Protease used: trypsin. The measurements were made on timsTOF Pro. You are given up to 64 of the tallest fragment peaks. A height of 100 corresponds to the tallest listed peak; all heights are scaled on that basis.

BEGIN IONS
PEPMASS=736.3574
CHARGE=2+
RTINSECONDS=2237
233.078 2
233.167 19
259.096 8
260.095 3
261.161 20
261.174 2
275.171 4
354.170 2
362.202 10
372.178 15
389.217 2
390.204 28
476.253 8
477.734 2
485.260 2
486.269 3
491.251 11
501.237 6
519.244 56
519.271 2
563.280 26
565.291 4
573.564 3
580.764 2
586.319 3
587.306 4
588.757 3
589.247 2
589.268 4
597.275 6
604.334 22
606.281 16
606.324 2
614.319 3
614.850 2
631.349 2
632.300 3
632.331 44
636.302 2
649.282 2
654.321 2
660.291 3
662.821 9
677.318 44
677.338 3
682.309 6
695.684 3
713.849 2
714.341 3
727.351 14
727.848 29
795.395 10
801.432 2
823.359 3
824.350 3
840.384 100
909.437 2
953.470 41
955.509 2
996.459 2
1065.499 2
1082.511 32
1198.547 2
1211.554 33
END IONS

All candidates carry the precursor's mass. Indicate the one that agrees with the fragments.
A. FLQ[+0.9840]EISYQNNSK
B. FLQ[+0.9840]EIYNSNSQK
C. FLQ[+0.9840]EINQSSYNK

B, i.e. FLQ[+0.9840]EIYNSNSQK. Matching the b and y ions to the spectrum gives 10 for A, 18 for B and 10 for C.

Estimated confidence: 99%
Explained peaks: 275.171 = y(2) | 362.202 = y(3) | 476.253 = y(4) | 563.280 = y(5) | 677.318 = y(6) | 840.384 = y(7) | 953.470 = y(8) | 1082.511 = y(9) | 1211.554 = y(10) | 606.281 = y(10)²⁺ | 662.821 = y(11)²⁺ | 261.161 = b(2) | 390.204 = b(3) | 519.244 = b(4) | 632.331 = b(5) | 795.395 = b(6) | 909.437 = b(7) | 996.459 = b(8) | 660.291 = y(6)-NH3 | 823.359 = y(7)-NH3 | 1065.499 = y(9)-NH3 | 597.275 = y(10)-H2O²⁺ | 654.321 = y(11)-NH3²⁺ | 501.237 = b(4)-H2O | 614.319 = b(5)-H2O | 233.167 = a(2) | 491.251 = a(4) | 604.334 = a(5) | 727.351 = parent-H2O²⁺ | 727.848 = parent-NH3²⁺ | 372.178 = int(LQ[+0.9840]E) | 485.260 = int(LQ[+0.9840]EI)